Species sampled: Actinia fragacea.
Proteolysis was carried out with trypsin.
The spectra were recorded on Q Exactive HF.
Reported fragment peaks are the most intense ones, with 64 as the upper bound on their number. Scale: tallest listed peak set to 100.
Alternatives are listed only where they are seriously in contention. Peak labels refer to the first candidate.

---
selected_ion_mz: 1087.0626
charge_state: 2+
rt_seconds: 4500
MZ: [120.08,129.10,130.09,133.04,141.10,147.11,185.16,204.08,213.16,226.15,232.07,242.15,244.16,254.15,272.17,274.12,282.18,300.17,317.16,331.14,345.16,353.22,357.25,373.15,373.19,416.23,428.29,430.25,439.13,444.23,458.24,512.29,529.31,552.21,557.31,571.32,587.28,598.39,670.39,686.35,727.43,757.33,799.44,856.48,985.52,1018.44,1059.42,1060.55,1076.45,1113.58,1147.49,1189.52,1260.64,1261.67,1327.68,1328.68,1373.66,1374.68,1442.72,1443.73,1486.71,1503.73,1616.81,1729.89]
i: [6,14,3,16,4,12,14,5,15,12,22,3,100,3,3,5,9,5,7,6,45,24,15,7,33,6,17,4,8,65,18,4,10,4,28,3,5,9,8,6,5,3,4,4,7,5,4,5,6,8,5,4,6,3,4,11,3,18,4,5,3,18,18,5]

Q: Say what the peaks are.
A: y1 +K (147.11); y2 +P (244.16); y3 +I (357.25); y4 +A (428.29); y6 +GI (598.39); y7 +E (727.43); y8 +E (856.48); y9 +E (985.52); y10 +Q (1113.58); y11 +F (1260.64); y12 +N (1374.68); y13 +E (1503.73); y14 +L (1616.81); y15 +I (1729.89); b2 +VI (213.16); b3 +C[Carbamidomethyl] (373.19); b4 +A (444.23); b5 +I (557.31); b6 +L (670.39); b7 +E (799.44); b9 +NF (1060.55); y1-H2O (129.10); y1-NH3 (130.09); y2-H2O (226.15); y13-NH3 (1486.71); a2 (185.16); a4 (416.23); a5 (529.31); internal C[Carbamidomethyl]A-CO (204.08); internal C[Carbamidomethyl]A (232.07); internal GIA (242.15); internal IC[Carbamidomethyl] (274.12); internal AIP (282.18); internal IC[Carbamidomethyl]A (345.16); internal IC[Carbamidomethyl]AI (458.24); imm F (120.08); imm C(cam) (133.04)

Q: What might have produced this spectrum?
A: VIC[Carbamidomethyl]AILENFQEEEGIAIPK
Reliability: very high, 99%
Could also be: none close

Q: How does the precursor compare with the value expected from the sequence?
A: Theoretical m/z = 1087.0641, thus error = -1.4 ppm.

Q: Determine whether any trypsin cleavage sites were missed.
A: No site was missed.